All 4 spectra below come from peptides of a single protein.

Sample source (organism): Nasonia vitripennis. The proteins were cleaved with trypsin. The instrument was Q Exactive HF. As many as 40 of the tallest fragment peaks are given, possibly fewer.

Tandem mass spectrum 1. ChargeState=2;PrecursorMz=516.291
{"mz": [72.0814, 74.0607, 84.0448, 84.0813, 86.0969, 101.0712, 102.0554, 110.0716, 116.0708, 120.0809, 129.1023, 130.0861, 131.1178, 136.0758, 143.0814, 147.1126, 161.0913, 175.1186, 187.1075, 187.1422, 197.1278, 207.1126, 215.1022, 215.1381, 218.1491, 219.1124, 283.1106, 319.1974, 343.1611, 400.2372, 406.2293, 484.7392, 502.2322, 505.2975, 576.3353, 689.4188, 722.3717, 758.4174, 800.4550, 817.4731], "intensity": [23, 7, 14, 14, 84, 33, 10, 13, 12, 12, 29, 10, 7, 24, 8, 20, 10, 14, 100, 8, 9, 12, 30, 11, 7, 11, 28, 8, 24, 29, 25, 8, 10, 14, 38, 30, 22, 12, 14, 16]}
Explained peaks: [(147.1126, "y1 +K"), (218.1491, "y2 +A"), (319.1974, "y3 +T"), (406.2293, "y4 +S"), (505.2975, "y5 +V"), (576.3353, "y6 +A"), (689.4188, "y7 +L"), (817.4731, "y8 +Q"), (215.1022, "b2 +DV"), (343.1611, "b3 +Q"), (129.1023, "y1-H2O"), (130.0861, "y1-NH3"), (800.4550, "y8-NH3"), (400.2372, "y8-H2O++"), (187.1075, "a2"), (72.0814, "V immonium"), (74.0607, "T immonium"), (84.0448, "Q-NH3 immonium"), (84.0813, "K-NH3 immonium"), (86.0969, "L/I immonium"), (101.0712, "Q immonium")]
Best hit: DVQLAVSTAK
Estimated confidence: 99%

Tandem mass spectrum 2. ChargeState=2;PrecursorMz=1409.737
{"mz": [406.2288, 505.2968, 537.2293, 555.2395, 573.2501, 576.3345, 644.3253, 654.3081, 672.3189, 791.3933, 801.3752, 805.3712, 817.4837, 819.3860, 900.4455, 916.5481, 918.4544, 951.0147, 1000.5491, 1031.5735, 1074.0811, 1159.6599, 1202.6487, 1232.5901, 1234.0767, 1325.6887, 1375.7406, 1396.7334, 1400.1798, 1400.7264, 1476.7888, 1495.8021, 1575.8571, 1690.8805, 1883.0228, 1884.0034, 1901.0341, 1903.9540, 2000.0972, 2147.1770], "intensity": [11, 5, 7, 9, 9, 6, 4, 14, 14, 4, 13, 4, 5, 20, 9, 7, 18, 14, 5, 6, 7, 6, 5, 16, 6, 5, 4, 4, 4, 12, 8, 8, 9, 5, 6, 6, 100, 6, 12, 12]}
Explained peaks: [(406.2288, "y4"), (505.2968, "y5 +V"), (576.3345, "y6 +A"), (817.4837, "y8 +QL"), (916.5481, "y9 +V"), (1031.5735, "y10 +D"), (1159.6599, "y11 +K"), (1375.7406, "y13 +SE"), (1476.7888, "y14 +T"), (1575.8571, "y15 +V"), (1690.8805, "y16 +D"), (1901.0341, "y18 +PL"), (951.0147, "y18++"), (2000.0972, "y19 +V"), (1000.5491, "y19++"), (1074.0811, "y20++ +F"), (1202.6487, "y23++ +SAV"), (573.2501, "b6"), (672.3189, "b7 +V"), (819.3860, "b8 +F"), (918.4544, "b9 +V"), (1883.0228, "y18-H2O"), (1884.0034, "y18-NH3"), (555.2395, "b6-H2O"), (654.3081, "b7-H2O"), (801.3752, "b8-H2O"), (900.4455, "b9-H2O"), (644.3253, "a7"), (791.3933, "a8"), (1400.7264, "prec-H2O++")]
Best hit: ELGDSAVFVPLDVTSEKDVQLAVSTAK
Estimated confidence: 99%

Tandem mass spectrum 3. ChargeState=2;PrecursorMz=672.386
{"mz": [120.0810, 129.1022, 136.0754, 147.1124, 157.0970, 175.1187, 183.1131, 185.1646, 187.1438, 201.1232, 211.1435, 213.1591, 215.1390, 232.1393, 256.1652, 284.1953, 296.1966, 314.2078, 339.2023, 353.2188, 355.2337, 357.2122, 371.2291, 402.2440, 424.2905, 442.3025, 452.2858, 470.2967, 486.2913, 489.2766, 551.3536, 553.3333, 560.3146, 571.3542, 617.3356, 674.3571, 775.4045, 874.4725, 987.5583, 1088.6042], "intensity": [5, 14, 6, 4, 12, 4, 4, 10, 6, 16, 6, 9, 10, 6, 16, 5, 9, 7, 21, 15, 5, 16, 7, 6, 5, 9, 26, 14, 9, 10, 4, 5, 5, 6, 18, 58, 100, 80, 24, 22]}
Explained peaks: [(175.1187, "y1 +R"), (232.1393, "y2 +G"), (402.2440, "y4 +GL"), (489.2766, "y5 +S"), (560.3146, "y6 +A"), (617.3356, "y7 +G"), (674.3571, "y8 +G"), (775.4045, "y9 +T"), (874.4725, "y10 +V"), (987.5583, "y11 +L"), (1088.6042, "y12 +T"), (157.0970, "b2 +GV"), (256.1652, "b3 +V"), (357.2122, "b4 +T"), (470.2967, "b5 +L"), (339.2023, "b4-H2O"), (452.2858, "b5-H2O"), (551.3536, "b6-H2O"), (129.1022, "a2"), (442.3025, "a5"), (183.1131, "internal VT-H2O"), (185.1646, "internal LV-CO"), (187.1438, "internal TL-CO"), (201.1232, "internal VT"), (213.1591, "internal LV"), (215.1390, "internal TL"), (296.1966, "internal VTL-H2O"), (314.2078, "internal VTL"), (371.2291, "internal LVTG")]
Best hit: GVVTLVTGGASGLGR
Estimated confidence: 99%

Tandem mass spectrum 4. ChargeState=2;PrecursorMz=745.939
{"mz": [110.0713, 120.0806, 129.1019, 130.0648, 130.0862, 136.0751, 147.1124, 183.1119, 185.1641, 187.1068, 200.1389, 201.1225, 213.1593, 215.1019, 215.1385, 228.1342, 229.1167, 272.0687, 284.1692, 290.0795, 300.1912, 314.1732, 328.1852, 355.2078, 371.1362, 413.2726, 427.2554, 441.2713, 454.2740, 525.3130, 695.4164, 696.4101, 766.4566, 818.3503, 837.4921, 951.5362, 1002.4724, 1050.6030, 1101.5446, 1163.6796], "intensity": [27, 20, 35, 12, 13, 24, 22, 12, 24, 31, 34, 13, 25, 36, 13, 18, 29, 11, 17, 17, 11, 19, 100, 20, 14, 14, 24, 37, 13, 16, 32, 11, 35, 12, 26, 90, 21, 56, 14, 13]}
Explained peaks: [(147.1124, "y1 +K"), (284.1692, "y2 +H"), (355.2078, "y3 +A"), (454.2740, "y4 +V"), (525.3130, "y5 +A"), (695.4164, "y7 +GI"), (766.4566, "y8 +A"), (837.4921, "y9 +A"), (951.5362, "y10 +N"), (1050.6030, "y11 +V"), (1163.6796, "y12 +L"), (229.1167, "b2 +LD"), (328.1852, "b3 +V"), (441.2713, "b4 +L"), (129.1019, "y1-H2O"), (130.0862, "y1-NH3"), (201.1225, "a2"), (300.1912, "a3"), (413.2726, "a4"), (185.1641, "internal VL-CO"), (187.1068, "internal DV-CO"), (213.1593, "internal VL"), (215.1019, "internal DV"), (427.2554, "internal DVLV"), (110.0713, "H immonium")]
Best hit: LDVLVNAAGIAVAHK
Estimated confidence: 99%

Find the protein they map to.
3-hydroxyacyl-CoA dehydrogenase type-2 (100114736, A0A7M7G9I7).

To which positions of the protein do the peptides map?
GVVTLVTGGASGLGR (4-18), ELGDSAVFVPLDVTSEKDVQLAVSTAK (47-73), DVQLAVSTAK (64-73), LDVLVNAAGIAVAHK (79-93).

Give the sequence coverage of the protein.
Out of 255 residues, 57; that is 22%.